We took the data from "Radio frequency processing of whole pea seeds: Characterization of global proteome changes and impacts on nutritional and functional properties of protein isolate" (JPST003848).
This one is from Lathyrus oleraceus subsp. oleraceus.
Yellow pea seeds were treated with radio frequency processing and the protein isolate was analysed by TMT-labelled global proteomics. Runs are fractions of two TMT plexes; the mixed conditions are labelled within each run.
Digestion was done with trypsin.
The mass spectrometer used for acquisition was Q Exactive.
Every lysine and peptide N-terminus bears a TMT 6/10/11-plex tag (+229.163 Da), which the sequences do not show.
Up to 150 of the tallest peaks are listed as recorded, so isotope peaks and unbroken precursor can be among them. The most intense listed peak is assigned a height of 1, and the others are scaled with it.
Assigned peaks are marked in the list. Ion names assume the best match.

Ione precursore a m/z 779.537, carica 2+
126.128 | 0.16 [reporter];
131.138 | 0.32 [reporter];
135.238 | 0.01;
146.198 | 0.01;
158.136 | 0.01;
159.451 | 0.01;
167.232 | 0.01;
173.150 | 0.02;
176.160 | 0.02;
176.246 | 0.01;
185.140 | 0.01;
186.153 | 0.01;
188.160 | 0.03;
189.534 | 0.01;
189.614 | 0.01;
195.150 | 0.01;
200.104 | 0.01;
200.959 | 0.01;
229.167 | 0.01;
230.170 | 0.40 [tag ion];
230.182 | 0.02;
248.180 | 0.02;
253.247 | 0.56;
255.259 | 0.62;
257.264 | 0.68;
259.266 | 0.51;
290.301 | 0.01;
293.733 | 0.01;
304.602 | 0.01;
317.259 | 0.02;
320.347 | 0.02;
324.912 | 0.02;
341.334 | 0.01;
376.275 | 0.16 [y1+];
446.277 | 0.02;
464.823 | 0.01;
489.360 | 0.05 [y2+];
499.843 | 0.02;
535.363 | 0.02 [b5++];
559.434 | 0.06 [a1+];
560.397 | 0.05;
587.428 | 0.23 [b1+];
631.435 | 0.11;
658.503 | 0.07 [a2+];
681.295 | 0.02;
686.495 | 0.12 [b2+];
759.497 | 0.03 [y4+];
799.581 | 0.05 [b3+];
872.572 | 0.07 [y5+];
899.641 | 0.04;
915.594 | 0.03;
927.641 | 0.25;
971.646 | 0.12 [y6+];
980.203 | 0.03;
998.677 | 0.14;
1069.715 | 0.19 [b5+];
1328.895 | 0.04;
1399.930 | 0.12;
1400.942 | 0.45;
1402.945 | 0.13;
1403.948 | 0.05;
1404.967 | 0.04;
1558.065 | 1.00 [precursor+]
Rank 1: KVLNRIK
Probability correct: 45%
Other contenders: KVLNRLK 45%
Precursor neutral mass: 1557.059 Da